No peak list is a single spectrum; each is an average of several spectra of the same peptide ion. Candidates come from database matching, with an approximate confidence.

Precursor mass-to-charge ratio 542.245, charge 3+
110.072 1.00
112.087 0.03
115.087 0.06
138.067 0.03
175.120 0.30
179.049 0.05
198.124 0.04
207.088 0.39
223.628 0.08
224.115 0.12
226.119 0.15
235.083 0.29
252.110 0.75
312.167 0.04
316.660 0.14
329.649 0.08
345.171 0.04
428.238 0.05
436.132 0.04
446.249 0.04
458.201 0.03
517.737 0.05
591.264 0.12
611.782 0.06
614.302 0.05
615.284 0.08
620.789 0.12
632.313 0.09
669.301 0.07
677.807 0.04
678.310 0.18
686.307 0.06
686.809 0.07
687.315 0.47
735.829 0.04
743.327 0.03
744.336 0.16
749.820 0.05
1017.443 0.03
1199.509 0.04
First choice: HNPQNPSW(diox)ADRDR
Probability correct: 0.99
Molecular formula: C66H97N25O24 | Calculated monoisotopic mass: 1623.7138 Da | Bonds covered: 6 of 12 | Species: Escherichia coli | Order taken from the database: P3-N5, P6-W8, A9-D10, R11-D12
Ions assigned:
ion	m/z
imm(H)	110.072
imm(R-NH3)	112.087
y1	175.120
internal-PQ-CO	198.124
y3++	223.628
a2	224.115
internal-PQ	226.119
b2-NH3	235.083
b2	252.110
y5++	316.660
y3-H2O	428.238
y3	446.249
internal-ADRD	458.201
y8++	517.737
b5	591.264
y5-H2O	614.302
y5-NH3	615.284
y5	632.313
y11-H2O++	678.310
y11++	687.315
y12-NH3++	735.829
y12++	744.336
y8-NH3	1017.443

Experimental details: The sample was taken from Escherichia coli. The technique used to fragment the peptides was HCD.